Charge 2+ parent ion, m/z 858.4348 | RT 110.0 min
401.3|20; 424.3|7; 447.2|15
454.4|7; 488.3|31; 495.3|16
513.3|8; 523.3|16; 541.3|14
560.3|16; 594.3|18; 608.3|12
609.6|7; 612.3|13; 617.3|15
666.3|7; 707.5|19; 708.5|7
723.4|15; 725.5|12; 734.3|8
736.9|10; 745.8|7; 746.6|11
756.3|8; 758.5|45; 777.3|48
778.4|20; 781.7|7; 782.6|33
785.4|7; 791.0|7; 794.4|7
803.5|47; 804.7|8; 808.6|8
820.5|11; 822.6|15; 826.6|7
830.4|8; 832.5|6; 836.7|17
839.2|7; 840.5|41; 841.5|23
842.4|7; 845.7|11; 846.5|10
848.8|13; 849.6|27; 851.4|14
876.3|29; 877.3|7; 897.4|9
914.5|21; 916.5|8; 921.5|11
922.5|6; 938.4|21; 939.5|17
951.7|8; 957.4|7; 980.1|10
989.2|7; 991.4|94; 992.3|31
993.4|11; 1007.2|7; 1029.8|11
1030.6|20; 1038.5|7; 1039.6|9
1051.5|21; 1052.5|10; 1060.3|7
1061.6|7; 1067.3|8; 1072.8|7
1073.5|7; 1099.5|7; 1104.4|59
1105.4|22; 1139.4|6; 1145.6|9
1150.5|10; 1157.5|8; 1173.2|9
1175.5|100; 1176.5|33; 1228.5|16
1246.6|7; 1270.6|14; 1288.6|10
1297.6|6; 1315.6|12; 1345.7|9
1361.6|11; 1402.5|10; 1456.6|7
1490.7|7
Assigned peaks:
y3	401.3
y4	488.3
y5	617.3
y6	777.3
y7	876.3
y8	991.4
y9	1104.4
y10	1175.5
y11	1288.6
y12	1345.7
y13	1402.5
y14^2	758.5
b6	541.3
b7	612.3
b8	725.5
b9	840.5
b11	1099.5
b12	1228.5
b13	1315.6
y10-18	1157.5
y11-18	1270.6
b6-18	523.3
b7-18	594.3
b8-18	707.5
b10-18	921.5
b13-18	1297.6
a6	513.3
prec-18^2	849.6
b8-18 iso1	708.5
y6 iso1	778.4
b9 iso1	841.5
y7 iso1	877.3
b10-18 iso1	922.5
y8 iso1	992.3
y9 iso1	1105.4
y10 iso1	1176.5
Best hit: VTLGGIALDVC(+57.02)ESPER
Chance of being right: 99%
Mods: carbamidomethylation on C11 | Molecular formula: C72H122N20O26S | Mass error: -0.5 ppm | Intensity explained: 55% | Backbone bonds with an ion: 12 of 15 | Observed mass: 1714.855 Da | Order not shown by the fragments: V1-T2, P14-R16

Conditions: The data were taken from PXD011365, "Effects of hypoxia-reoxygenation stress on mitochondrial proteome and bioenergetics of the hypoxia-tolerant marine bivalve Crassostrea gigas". Species: Magallana gigas. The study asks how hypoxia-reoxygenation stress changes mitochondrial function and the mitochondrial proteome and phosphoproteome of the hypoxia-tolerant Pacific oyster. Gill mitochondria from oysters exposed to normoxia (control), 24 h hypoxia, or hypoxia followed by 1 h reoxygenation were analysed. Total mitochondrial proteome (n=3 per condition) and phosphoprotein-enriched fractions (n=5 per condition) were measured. The sample: material: gill mitochondria; extract: phosphoprotein-enriched mitochondrial proteins. Protease: trypsin. Tandem mass spectra were obtained by CID. Fragment tolerance: 0.5 m/z.